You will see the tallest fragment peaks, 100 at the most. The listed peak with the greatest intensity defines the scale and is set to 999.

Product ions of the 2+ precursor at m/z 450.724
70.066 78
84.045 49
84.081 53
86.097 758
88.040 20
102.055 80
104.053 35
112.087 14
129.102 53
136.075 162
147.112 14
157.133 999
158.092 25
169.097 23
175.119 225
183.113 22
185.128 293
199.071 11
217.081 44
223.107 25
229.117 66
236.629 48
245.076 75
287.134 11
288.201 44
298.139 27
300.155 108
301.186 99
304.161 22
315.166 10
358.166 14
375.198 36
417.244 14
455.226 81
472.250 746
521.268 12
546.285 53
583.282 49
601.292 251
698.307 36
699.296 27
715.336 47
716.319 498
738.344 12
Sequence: ALN[+0.9840]EPAER (very strong, 99%)
Formula: C37H61N11O15; Calculated mass: 899.4349 Da; Measured neutral mass: 899.433 Da
Assignments: 157.133 is a2; 86.097 is imm L/I; 472.250 is y4; 716.319 is y6; 185.128 is b2; 601.292 is y5; 175.119 is y1; 300.155 is b3; 455.226 is y4-NH3; 102.055 is imm E; 70.066 is imm P; 245.076 is internal N[+0.9840]E; 229.117 is internal LN[+0.9840]; 583.282 is y5-H2O; 84.045 is imm E-H2O; 236.629 is y4^2; 217.081 is internal N[+0.9840]E-CO; 375.198 is y3; 698.307 is y6-H2O; 298.139 is internal EPA; 699.296 is y6-NH3; 158.092 is y1-NH3; 169.097 is internal PA; 304.161 is y2; 112.087 is imm R-NH3; 358.166 is internal LN[+0.9840]E; 287.134 is y2-NH3

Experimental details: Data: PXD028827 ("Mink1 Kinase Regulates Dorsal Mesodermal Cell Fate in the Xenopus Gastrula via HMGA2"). Derived from Xenopus tropicalis. Sample conditions: material: whole embryo lysate, soluble fraction; genotype: mink1 crispant; treatment: Cas9 with mink1 sgRNA injection; time: stage 12. Mass spectrometer used: LTQ Orbitrap Elite.